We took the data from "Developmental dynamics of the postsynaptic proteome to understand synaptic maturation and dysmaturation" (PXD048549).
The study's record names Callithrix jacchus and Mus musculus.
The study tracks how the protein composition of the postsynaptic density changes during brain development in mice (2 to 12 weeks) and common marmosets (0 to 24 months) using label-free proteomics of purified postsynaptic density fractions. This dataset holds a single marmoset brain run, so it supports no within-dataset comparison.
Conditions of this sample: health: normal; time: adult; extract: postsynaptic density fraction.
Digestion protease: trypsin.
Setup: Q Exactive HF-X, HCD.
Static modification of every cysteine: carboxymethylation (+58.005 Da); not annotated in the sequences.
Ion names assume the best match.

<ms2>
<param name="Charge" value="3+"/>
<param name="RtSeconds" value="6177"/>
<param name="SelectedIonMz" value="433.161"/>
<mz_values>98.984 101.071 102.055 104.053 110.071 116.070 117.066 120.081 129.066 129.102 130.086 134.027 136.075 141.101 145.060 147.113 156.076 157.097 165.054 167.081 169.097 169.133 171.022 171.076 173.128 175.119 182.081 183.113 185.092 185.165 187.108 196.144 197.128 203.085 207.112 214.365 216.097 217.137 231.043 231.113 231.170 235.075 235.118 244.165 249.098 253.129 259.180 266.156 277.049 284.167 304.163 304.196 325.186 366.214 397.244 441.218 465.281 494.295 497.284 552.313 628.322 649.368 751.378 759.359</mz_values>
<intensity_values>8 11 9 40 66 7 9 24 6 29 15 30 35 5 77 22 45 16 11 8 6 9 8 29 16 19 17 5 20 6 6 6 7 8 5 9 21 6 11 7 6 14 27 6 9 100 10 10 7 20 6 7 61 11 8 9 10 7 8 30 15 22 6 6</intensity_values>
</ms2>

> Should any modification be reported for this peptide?
No modifications to list.

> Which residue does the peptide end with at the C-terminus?
Lysine, symbol K.

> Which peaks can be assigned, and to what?
m/z 110.071: imm H
m/z 104.053: imm M
m/z 134.027: a1+
m/z 129.102: y1-H2O+
m/z 147.113: y1+
m/z 284.167: y2+
m/z 130.086: y1-NH3+
m/z 628.322: y5+
m/z 366.214: y3-NH3+
m/z 497.284: y4+
m/z 277.049: b2+
m/z 759.359: y6+

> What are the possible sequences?
CDTCMMNVHK (high)

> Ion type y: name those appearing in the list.
y1, y2, y4, y5 and y6.

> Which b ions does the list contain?
b2.

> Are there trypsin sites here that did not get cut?
It has none.